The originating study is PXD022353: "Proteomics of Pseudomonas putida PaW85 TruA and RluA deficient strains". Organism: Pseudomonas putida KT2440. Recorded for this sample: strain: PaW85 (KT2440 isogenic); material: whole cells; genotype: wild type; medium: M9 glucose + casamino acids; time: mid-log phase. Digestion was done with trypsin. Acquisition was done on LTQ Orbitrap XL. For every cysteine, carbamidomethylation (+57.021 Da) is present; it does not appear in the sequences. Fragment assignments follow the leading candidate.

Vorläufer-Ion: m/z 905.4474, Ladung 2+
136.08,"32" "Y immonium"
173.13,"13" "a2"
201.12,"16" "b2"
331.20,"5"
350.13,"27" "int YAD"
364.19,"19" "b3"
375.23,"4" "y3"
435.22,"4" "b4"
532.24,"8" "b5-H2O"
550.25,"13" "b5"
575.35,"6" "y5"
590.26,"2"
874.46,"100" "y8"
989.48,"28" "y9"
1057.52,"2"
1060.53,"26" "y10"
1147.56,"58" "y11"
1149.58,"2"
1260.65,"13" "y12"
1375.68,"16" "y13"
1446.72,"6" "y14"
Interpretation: SLYADLSADPSDSISLR, 85% / SLYADLSADPSDTVSLR, 5%
PTMs: none
Molecular formula: C77H124N20O30
Matched intensity: 97%
Backbone bonds with an ion: 10 of 16
Precursor neutral mass: 1808.880 Da